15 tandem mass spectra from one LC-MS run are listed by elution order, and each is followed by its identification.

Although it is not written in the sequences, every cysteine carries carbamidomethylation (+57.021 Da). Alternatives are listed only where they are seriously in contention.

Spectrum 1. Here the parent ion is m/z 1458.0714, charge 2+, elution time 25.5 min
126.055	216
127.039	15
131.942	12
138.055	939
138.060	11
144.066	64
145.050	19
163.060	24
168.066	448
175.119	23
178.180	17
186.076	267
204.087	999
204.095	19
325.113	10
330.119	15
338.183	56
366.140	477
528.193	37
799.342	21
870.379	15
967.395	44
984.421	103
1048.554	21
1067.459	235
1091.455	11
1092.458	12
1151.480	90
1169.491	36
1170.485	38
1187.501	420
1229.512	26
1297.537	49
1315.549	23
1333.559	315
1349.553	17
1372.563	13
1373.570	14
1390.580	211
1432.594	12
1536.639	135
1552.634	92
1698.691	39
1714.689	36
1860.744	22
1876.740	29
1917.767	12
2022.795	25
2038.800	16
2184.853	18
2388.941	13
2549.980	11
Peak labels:
138.055  HexNAc fragment oxonium
144.066  HexNAc fragment oxonium
168.066  HexNAc-2H2O oxonium
175.119  y1
186.076  HexNAc-H2O oxonium
204.087  HexNAc oxonium
338.183  y2
366.140  HexHexNAc oxonium
528.193  Hex2HexNAc oxonium
799.342  y6
870.379  y7
984.421  Y0
1187.501  Y1
1333.559  Y1+Fuc
1390.580  Y2
1536.639  Y2+Fuc
1552.634  Y3
1714.689  Y4
1876.740  Y5
Ranked matches:
1. NASNMEYR with an N-glycan of about 1931 Da, composition not settled, probability 0.90

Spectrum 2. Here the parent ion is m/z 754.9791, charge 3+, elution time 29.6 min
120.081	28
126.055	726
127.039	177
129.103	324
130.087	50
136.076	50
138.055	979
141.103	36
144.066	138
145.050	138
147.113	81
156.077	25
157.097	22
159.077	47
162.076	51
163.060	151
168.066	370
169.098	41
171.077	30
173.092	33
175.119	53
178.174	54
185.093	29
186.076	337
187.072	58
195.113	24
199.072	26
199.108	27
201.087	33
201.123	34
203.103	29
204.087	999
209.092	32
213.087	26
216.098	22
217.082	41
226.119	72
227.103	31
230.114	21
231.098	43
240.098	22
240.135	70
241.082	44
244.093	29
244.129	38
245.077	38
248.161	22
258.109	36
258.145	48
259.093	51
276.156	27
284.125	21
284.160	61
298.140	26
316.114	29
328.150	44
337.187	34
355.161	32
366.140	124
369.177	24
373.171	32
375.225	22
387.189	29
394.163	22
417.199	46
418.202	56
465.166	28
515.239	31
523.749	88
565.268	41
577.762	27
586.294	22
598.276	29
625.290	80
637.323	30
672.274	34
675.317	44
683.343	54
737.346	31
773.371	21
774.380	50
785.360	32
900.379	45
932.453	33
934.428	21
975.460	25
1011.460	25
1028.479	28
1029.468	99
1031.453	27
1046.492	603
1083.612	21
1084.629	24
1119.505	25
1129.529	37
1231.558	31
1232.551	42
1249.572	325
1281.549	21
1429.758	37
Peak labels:
120.081  immonium F
129.103  y1-18
130.087  y1-17
138.055  HexNAc fragment oxonium
144.066  HexNAc fragment oxonium
147.113  y1
159.077  int(GT)
168.066  HexNAc-2H2O oxonium
186.076  HexNAc-H2O oxonium
204.087  HexNAc oxonium
244.129  y2-18
366.140  HexHexNAc oxonium
375.225  y3
417.199  Y1^3
523.749  Y0^2
625.290  Y1^2
637.323  y5
672.274  b6
774.380  y6
785.360  b7
900.379  b8
932.453  y8
1046.492  Y0
1249.572  Y1
Ranked matches:
1. N(HexNAc2Hex5)GTHFDIDK, probability 0.90
Elemental formula: C91H143N15O51

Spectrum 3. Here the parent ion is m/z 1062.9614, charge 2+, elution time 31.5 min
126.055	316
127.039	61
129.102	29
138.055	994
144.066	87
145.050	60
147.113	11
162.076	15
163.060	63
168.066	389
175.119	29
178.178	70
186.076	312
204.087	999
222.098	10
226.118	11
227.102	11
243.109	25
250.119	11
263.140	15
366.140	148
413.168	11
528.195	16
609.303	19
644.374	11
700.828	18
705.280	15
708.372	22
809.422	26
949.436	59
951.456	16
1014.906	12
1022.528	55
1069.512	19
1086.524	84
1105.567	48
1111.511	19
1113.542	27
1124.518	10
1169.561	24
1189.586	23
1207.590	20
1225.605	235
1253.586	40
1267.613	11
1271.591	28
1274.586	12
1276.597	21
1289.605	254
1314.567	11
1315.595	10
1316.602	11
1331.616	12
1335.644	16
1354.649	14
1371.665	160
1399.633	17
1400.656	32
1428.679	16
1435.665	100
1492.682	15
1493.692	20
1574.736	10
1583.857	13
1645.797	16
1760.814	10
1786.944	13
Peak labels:
138.055  HexNAc fragment oxonium
144.066  HexNAc fragment oxonium
168.066  HexNAc-2H2O oxonium
175.119  y1
186.076  HexNAc-H2O oxonium
204.087  HexNAc oxonium
250.119  a2
366.140  HexHexNAc oxonium
528.195  Hex2HexNAc oxonium
609.303  y5
644.374  y6-64
708.372  y6
809.422  y7
1086.524  Y0
1289.605  Y1
1435.665  Y1+Fuc
1492.682  Y2
1493.692  Y2 isotope
Ranked matches:
1. NYTVVM(ox)STR plus an N-glycan near 1038 Da; its composition is open, probability 0.90

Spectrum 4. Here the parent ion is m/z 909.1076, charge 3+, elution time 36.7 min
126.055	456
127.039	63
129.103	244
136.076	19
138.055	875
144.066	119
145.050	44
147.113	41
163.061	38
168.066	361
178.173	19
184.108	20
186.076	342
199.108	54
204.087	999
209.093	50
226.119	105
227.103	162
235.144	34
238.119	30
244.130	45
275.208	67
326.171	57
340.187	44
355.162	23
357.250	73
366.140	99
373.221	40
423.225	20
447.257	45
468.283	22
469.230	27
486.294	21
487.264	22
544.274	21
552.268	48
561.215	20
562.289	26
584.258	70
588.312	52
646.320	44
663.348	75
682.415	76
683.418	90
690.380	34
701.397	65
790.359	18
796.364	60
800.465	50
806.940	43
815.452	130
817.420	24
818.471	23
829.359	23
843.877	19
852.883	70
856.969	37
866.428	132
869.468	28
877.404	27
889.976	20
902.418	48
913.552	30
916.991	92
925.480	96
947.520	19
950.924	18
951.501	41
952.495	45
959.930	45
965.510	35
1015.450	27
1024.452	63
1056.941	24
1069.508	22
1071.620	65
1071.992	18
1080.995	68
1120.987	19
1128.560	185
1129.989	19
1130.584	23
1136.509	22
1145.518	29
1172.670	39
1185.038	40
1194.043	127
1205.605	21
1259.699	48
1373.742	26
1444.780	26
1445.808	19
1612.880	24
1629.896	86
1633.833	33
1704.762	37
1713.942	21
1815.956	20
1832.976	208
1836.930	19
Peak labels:
138.055  HexNAc fragment oxonium
144.066  HexNAc fragment oxonium
168.066  HexNAc-2H2O oxonium
186.076  HexNAc-H2O oxonium
199.108  int(PT)
204.087  HexNAc oxonium
366.140  HexHexNAc oxonium
373.221  y3
487.264  y4
588.312  y5
701.397  y6
800.465  y7
815.452  Y0^2
913.552  y8
916.991  Y1^2
1071.620  y10
1172.670  y11
1259.699  y12
1373.742  y13
1444.780  y14
1629.896  Y0
1832.976  Y1
Ranked matches:
1. GKANSTGTLVITNPTR plus an N-glycan near 1095 Da; its composition is open, probability 0.90

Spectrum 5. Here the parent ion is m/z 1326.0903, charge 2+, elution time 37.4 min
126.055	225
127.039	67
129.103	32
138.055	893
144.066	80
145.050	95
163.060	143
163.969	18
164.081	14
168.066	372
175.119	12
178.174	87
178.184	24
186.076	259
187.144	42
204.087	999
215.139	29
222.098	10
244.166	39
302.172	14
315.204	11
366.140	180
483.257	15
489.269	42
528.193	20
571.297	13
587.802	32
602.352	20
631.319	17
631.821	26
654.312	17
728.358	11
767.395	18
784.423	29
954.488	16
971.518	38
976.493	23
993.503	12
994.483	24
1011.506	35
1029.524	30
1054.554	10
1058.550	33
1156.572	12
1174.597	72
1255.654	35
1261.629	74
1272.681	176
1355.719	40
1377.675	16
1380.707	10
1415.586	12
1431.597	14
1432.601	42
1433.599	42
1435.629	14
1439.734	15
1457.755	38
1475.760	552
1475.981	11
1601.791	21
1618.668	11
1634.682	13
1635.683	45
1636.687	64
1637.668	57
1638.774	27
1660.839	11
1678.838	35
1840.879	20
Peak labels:
129.103  y1-18
138.055  HexNAc fragment oxonium
144.066  HexNAc fragment oxonium
168.066  HexNAc-2H2O oxonium
186.076  HexNAc-H2O oxonium
187.144  a2
204.087  HexNAc oxonium
215.139  b2
244.166  y2
302.172  b3
315.204  y3
366.140  HexHexNAc oxonium
483.257  int(PTGNI)
489.269  y5
528.193  Hex2HexNAc oxonium
602.352  y6
654.312  b7-17
767.395  b8-17
784.423  b8
954.488  y10-17
971.518  y10
1011.506  b11-18
1029.524  b11
1058.550  y11
1272.681  Y0
1475.760  Y1
1678.838  Y2
Ranked matches:
1. TLSPTGN(HexNAc2Hex6)ISSAPK, probability 0.90
Elemental formula: C106H179N17O60

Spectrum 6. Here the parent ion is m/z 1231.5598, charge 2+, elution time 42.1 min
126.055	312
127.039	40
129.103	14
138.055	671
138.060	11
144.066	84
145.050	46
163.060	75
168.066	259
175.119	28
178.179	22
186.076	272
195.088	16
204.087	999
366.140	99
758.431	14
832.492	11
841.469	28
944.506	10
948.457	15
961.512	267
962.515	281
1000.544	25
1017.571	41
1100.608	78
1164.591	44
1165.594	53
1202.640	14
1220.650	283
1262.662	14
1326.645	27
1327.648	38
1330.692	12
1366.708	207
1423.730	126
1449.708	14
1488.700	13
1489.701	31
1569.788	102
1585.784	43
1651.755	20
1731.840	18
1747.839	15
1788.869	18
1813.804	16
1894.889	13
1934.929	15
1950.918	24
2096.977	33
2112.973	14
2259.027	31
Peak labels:
138.055  HexNAc fragment oxonium
144.066  HexNAc fragment oxonium
168.066  HexNAc-2H2O oxonium
175.119  y1
186.076  HexNAc-H2O oxonium
204.087  HexNAc oxonium
366.140  HexHexNAc oxonium
832.492  y8
1017.571  Y0
1220.650  Y1
1366.708  Y1+Fuc
1423.730  Y2
1569.788  Y2+Fuc
1585.784  Y3
1747.839  Y4
Ranked matches:
1. AN(HexNAc4Hex3Fuc1)STGILSVR, probability 0.90
Elemental formula: C98H168N18O54

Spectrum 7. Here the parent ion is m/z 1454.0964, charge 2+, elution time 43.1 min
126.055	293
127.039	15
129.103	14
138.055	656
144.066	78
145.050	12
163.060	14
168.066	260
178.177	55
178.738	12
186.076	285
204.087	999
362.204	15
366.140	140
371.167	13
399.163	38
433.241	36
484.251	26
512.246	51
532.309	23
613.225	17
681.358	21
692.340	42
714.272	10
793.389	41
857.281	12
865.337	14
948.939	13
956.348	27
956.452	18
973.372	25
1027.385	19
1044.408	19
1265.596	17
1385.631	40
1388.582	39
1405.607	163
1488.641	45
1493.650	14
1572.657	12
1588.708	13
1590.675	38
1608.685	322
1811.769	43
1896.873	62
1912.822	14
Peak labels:
129.103  y1-18
138.055  HexNAc fragment oxonium
144.066  HexNAc fragment oxonium
168.066  HexNAc-2H2O oxonium
186.076  HexNAc-H2O oxonium
204.087  HexNAc oxonium
362.204  y3
366.140  HexHexNAc oxonium
433.241  y4
532.309  y5
613.225  b5
692.340  y6
714.272  b6
793.389  y7
857.281  b7-17
956.348  b8-17
956.452  y8
973.372  b8
1027.385  b9-17
1044.408  b9
1405.607  Y0
1608.685  Y1
1811.769  Y2
Ranked matches:
1. DYGNYTCVATNK with an N-glycan of about 1502 Da, composition not settled, probability 0.90

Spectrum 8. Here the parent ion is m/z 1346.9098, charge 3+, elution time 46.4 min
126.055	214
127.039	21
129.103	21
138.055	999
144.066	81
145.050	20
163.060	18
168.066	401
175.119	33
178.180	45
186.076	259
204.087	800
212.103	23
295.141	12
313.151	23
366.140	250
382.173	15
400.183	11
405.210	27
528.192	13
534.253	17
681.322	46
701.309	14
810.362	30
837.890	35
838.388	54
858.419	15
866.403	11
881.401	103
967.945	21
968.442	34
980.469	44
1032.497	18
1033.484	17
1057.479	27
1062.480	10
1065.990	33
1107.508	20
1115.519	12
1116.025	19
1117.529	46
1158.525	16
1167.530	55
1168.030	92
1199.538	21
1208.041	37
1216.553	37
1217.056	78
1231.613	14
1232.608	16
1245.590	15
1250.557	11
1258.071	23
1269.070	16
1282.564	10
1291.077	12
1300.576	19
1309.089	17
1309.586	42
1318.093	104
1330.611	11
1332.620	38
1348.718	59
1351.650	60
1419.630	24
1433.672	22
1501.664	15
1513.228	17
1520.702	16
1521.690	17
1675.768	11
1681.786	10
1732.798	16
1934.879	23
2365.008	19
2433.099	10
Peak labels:
138.055  HexNAc fragment oxonium
144.066  HexNAc fragment oxonium
168.066  HexNAc-2H2O oxonium
175.119  y1
186.076  HexNAc-H2O oxonium
204.087  HexNAc oxonium
212.103  int(PN)
295.141  int(PNT-18)
313.151  int(PNT)
366.140  HexHexNAc oxonium
400.183  int(PNTS)
405.210  y3
528.192  Hex2HexNAc oxonium
534.253  y4
681.322  y5
701.309  b7
810.362  y6
866.403  y15^2
881.401  y7
980.469  y8
1057.479  y19-17^2
1065.990  y19^2
1115.519  y20^2
1116.025  y20^2 isotope
1117.529  y9
1216.553  Y0^2
1217.056  Y0^2 isotope
1245.590  y10
1318.093  Y1^2
1332.620  y11
1419.630  Y2^2
1433.672  y12
1520.702  y13
Ranked matches:
1. SDVPNTSPNSTSQHVAEFETER carrying about 1607 Da of N-glycan of unsettled composition, probability 0.90

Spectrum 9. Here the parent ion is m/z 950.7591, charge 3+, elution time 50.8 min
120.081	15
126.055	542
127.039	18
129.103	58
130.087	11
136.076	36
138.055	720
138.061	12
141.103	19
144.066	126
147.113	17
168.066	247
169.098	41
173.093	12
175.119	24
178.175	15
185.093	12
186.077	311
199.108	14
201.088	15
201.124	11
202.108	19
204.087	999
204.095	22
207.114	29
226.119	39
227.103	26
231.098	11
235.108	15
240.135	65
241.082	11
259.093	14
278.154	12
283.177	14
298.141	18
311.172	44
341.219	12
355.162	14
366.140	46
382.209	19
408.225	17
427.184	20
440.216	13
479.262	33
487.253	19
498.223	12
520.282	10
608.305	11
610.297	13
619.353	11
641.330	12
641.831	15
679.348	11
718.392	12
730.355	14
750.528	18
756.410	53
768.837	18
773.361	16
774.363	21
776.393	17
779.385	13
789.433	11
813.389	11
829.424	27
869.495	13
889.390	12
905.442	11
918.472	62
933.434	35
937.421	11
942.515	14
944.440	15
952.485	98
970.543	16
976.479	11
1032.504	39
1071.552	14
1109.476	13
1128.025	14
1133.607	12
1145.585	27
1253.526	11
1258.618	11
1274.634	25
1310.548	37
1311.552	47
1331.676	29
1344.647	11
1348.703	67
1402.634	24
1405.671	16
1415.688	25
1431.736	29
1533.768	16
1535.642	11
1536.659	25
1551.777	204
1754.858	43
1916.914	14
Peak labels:
129.103  y1-18
130.087  y1-17
136.076  immonium Y
138.055  HexNAc fragment oxonium
144.066  HexNAc fragment oxonium
147.113  y1
168.066  HexNAc-2H2O oxonium
186.077  HexNAc-H2O oxonium
204.087  HexNAc oxonium
278.154  y2
366.140  HexHexNAc oxonium
479.262  int(HVIE)
520.282  y4
619.353  y5
730.355  b6
756.410  y6
776.393  Y1^2
829.424  b7
869.495  y7
942.515  b8
970.543  y8
1071.552  b9
1133.607  y9
1348.703  Y0
1551.777  Y1
1754.858  Y2
1916.914  Y3
Ranked matches:
1. TN(HexNAc5Hex3)YTLHVIEMK, probability 0.90
Elemental formula: C118H192N20O58S

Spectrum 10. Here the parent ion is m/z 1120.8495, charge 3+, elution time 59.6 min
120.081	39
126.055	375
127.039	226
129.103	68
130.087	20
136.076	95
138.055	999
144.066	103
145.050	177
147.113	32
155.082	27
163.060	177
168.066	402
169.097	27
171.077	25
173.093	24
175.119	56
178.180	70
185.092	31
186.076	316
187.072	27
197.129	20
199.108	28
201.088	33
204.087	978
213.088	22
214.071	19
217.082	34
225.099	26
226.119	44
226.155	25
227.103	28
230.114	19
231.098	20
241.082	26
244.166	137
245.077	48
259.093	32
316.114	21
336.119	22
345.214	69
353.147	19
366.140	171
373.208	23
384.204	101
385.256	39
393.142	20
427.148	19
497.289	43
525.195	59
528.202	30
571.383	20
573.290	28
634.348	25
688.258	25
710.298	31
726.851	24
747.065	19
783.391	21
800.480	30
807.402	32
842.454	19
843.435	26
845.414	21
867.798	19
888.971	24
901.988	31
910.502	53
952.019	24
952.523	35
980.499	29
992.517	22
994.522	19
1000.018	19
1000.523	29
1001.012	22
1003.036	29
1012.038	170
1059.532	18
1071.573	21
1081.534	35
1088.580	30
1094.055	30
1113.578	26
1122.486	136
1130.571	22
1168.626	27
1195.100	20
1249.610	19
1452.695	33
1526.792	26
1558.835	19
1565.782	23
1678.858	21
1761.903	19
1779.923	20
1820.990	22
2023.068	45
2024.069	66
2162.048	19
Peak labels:
120.081  immonium F
129.103  y1-18
130.087  y1-17
138.055  HexNAc fragment oxonium
144.066  HexNAc fragment oxonium
147.113  y1
168.066  HexNAc-2H2O oxonium
186.076  HexNAc-H2O oxonium
199.108  int(TP)
204.087  HexNAc oxonium
217.082  int(ES)
226.155  y2-18
244.166  y2
345.214  y3
366.140  HexHexNAc oxonium
384.204  b3
497.289  b4
571.383  y5
634.348  b5
910.502  Y0^2
1012.038  Y1^2
1113.578  Y2^2
1249.610  b10
2023.068  Y1
2024.069  Y1 isotope
Ranked matches:
1. VFHIHN(HexNAc2Hex7)ESWVLLTPK, probability 0.90
Elemental formula: C145H226N24O66

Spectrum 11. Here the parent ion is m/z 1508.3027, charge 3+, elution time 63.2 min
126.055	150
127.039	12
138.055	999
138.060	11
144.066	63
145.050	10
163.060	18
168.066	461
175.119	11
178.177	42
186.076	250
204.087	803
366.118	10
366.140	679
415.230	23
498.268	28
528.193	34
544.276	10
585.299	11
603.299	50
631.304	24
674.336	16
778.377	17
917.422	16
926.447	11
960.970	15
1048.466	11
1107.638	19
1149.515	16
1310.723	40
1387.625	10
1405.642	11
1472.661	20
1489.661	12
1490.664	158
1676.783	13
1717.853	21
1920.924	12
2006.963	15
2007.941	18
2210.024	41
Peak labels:
138.055  HexNAc fragment oxonium
144.066  HexNAc fragment oxonium
168.066  HexNAc-2H2O oxonium
186.076  HexNAc-H2O oxonium
204.087  HexNAc oxonium
366.140  HexHexNAc oxonium
528.193  Hex2HexNAc oxonium
603.299  y5
674.336  y6
917.422  y8
1048.466  y9
1149.515  y10
1387.625  b13-17
2006.963  Y0
2210.024  Y1
Ranked matches:
1. AVISMLNETMNEAPEETK carrying about 2515 Da of N-glycan of unsettled composition, taking the precursor as the M+1 isotope peak, probability 0.90

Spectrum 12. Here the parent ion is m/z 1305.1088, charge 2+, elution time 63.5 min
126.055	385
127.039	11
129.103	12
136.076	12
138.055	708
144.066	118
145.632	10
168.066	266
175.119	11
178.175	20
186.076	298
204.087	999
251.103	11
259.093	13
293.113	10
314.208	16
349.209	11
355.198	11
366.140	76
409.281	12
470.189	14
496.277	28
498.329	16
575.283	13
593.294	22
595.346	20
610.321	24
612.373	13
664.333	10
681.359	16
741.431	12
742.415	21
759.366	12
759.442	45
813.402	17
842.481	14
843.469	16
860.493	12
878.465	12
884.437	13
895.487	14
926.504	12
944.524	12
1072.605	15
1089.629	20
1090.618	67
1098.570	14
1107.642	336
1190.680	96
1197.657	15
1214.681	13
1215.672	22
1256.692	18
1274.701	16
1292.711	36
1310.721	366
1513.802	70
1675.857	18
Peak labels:
129.103  y1-18
138.055  HexNAc fragment oxonium
144.066  HexNAc fragment oxonium
168.066  HexNAc-2H2O oxonium
186.076  HexNAc-H2O oxonium
204.087  HexNAc oxonium
314.208  b3
349.209  y3
366.140  HexHexNAc oxonium
409.281  b4-18
496.277  y4
498.329  b5
593.294  y5-17
595.346  b6-17
610.321  y5
612.373  b6
664.333  y6-17
681.359  y6
741.431  b7-18
742.415  b7-17
759.442  b7
842.481  b8-18
843.469  b8-17
860.493  b8
878.465  y8-17
895.487  y8
1107.642  Y0
1310.721  Y1
1513.802  Y2
1675.857  Y3
Ranked matches:
1. VLTLAN(HexNAc5Hex3)FTTK, probability 0.90
Elemental formula: C109H181N17O55 | Species: Mus musculus

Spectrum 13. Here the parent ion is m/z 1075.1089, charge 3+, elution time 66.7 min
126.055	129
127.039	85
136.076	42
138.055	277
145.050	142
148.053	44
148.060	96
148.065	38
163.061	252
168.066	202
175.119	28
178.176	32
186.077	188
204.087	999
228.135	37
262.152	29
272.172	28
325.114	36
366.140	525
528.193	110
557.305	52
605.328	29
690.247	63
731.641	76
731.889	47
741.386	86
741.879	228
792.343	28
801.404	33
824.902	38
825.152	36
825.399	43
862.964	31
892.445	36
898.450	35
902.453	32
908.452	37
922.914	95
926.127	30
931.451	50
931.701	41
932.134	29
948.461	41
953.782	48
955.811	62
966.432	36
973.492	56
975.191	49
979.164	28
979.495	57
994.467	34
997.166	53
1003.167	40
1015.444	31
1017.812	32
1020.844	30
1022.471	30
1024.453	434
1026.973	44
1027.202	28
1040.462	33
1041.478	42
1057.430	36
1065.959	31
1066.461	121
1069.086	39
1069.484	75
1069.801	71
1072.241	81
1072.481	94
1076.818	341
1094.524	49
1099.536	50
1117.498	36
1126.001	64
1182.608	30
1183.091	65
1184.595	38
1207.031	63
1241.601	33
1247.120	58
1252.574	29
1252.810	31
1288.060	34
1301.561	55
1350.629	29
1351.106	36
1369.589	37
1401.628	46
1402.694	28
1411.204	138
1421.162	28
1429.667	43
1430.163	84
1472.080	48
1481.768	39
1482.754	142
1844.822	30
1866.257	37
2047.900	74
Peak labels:
136.076  immonium Y
138.055  HexNAc fragment oxonium
168.066  HexNAc-2H2O oxonium
175.119  y1
186.077  HexNAc-H2O oxonium
204.087  HexNAc oxonium
262.152  y2
366.140  HexHexNAc oxonium
528.193  Hex2HexNAc oxonium
605.328  y5
922.914  Y0^2
1024.453  Y1^2
1094.524  y9
1126.001  Y2^2
1207.031  Y3^2
1288.060  Y4^2
1844.822  Y0
2047.900  Y1
Ranked matches:
1. DAMVGN(HexNAc2Hex6)YTCEVTELSR, probability 0.90
Elemental formula: C127H207N23O69S2 | Species: Mus musculus

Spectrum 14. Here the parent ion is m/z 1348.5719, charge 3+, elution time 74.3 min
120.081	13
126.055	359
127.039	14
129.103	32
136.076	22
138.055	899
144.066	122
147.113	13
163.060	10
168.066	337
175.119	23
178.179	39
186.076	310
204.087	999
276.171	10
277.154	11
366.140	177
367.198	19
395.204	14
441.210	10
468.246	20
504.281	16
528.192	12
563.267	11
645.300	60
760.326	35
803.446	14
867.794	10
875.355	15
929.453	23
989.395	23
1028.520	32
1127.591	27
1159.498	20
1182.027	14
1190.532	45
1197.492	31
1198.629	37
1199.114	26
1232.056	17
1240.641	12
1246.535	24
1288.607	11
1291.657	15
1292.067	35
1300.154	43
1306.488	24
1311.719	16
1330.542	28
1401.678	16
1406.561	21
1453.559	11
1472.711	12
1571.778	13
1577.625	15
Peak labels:
120.081  immonium F
136.076  immonium Y
138.055  HexNAc fragment oxonium
144.066  HexNAc fragment oxonium
168.066  HexNAc-2H2O oxonium
175.119  y1
186.076  HexNAc-H2O oxonium
204.087  HexNAc oxonium
276.171  b2
366.140  HexHexNAc oxonium
395.204  y3
504.281  b4
528.192  Hex2HexNAc oxonium
645.300  y5
760.326  y6
803.446  b6
875.355  y7
989.395  y8
1159.498  y10
1190.532  Y0^2
1246.535  y11
1292.067  Y1^2
1406.561  y12
1577.625  y14
Ranked matches:
1. FKLDWLGN(HexNAc5Hex4)CSGLNDDSYGYR, probability 0.90
Elemental formula: C169H255N33O79S | Species: Mus musculus

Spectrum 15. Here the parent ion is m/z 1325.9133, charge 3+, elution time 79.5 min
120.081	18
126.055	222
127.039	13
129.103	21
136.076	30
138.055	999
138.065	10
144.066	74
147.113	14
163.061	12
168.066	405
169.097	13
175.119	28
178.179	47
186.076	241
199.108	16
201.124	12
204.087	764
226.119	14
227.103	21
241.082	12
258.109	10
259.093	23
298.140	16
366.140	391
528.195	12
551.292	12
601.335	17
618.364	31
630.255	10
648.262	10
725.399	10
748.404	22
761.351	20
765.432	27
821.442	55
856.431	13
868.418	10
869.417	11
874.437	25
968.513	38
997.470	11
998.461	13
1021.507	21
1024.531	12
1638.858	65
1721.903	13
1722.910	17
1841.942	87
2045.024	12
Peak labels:
120.081  immonium F
129.103  y1-18
138.055  HexNAc fragment oxonium
144.066  HexNAc fragment oxonium
147.113  y1
168.066  HexNAc-2H2O oxonium
186.076  HexNAc-H2O oxonium
204.087  HexNAc oxonium
258.109  int(QE)
366.140  HexHexNAc oxonium
528.195  Hex2HexNAc oxonium
601.335  y5-17
618.364  y5
630.255  b6-18
648.262  b6
748.404  y6-17
761.351  b7
765.432  y6
856.431  b8-18
874.437  b8
1021.507  b9
1638.858  Y0
1841.942  Y1
2045.024  Y2
Ranked matches:
1. MTQESALIFPFLNK, glycosylated (about 2337 Da of glycan, composition uncertain), probability 0.90

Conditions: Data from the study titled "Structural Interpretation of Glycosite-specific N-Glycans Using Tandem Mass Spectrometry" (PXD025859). The study develops StrucGP, an algorithm for interpreting site-specific N-glycan structures on intact glycopeptides from tandem mass spectra. Intact glycopeptides from mouse brain, Drosophila cells and a mixture of four standard glycoproteins were analysed, using different combinations of desalting and enrichment columns and exoglycosidase digestions (sialidase, fucosidase, hexosaminidase, galactosidase) to validate the structure assignments. Sample conditions: organism: Mus musculus; material: brain; treatment: sialidase. Protein cleavage by trypsin. Precursors were fragmented using HCD; instrument: Orbitrap Fusion Lumos.